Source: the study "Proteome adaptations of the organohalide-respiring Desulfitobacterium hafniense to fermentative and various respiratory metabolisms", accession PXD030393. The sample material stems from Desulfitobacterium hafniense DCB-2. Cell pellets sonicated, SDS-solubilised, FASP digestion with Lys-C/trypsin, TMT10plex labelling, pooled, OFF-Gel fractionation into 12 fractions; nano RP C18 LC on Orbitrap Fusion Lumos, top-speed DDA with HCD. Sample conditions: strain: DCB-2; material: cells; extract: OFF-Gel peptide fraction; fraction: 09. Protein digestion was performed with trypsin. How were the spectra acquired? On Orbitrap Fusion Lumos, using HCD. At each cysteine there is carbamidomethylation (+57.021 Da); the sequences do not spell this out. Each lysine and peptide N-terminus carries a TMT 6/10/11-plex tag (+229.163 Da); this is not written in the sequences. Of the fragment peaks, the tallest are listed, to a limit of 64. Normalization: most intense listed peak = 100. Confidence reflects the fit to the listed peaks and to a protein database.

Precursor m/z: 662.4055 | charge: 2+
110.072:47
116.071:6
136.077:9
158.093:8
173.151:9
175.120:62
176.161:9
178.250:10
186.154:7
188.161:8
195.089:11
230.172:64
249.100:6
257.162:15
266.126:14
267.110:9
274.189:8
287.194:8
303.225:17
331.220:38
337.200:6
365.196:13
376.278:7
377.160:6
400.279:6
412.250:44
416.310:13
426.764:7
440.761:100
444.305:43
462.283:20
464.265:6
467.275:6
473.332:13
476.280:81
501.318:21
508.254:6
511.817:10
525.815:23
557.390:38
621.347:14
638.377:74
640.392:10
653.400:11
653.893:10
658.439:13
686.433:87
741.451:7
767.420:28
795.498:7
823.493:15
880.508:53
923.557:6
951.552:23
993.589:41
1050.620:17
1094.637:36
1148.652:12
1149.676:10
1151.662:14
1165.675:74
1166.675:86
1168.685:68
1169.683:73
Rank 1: TLLEHGAVVR [99%]
Theoretical neutral mass: 1322.7873 Da; Error: +6.9 ppm; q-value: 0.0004; Measured neutral mass: 1322.796 Da
Peak assignments:
175.12	y1+
274.19	y2+
501.32	y5+
638.38	y6+
767.42	y7+
993.59	y9+
331.22	b1+
444.31	b2+
557.39	b3+
686.43	b4+
823.49	b5+
412.25	b5++
880.51	b6+
440.76	b6++
951.55	b7+
476.28	b7++
1050.62	b8+
525.82	b8++
158.09	y1-NH3+
257.16	y2-NH3+
621.35	y6-NH3+
467.28	b7-H2O++
303.23	a1+
416.31	a2+
658.44	a4+
795.50	a5+
923.56	a7+
653.40	parent-H2O++
653.89	parent-NH3++
195.09	int. HG
249.10	int. EH-H2O
266.13	int. HGA
267.11	int. EH
365.20	int. HGAV
110.07	imm H
230.17	intact tag